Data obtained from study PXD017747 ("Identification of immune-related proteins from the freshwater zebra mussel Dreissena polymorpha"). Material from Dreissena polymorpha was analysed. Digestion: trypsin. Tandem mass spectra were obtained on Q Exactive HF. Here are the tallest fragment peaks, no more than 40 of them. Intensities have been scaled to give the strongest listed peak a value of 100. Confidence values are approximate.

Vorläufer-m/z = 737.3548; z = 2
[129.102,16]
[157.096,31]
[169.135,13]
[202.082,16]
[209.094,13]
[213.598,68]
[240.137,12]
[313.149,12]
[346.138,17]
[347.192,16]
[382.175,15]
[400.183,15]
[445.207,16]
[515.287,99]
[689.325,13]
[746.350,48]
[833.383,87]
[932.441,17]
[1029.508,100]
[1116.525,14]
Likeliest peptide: VGSNSPVSGC[+71.0371]PAAEK
Estimated probability: 0.90
Elemental formula: C60H100N18O23S; Cleavages seen: 9 of 14; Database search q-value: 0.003; Protein match: Reelin (DPMN_004902, A0A9D4RW06); Position in protein: 890-904; Species: Dreissena polymorpha; Observed mass: 1472.695 Da; Stretches of unproven order: V1-G2, S3-N4, P11-A12, A13-K15
Fragment assignments: y3 +AEK = 347.192, y5 +PA = 515.287, y6 +C[+71.0371] = 689.325, y7 +G = 746.350, y8 +S = 833.383, y9 +V = 932.441, y10 +P = 1029.508, y11 +S = 1116.525, b2 +VG = 157.096, b5 +SNS = 445.207, a2 = 129.102, SN internal = 202.082, GSNS internal = 346.138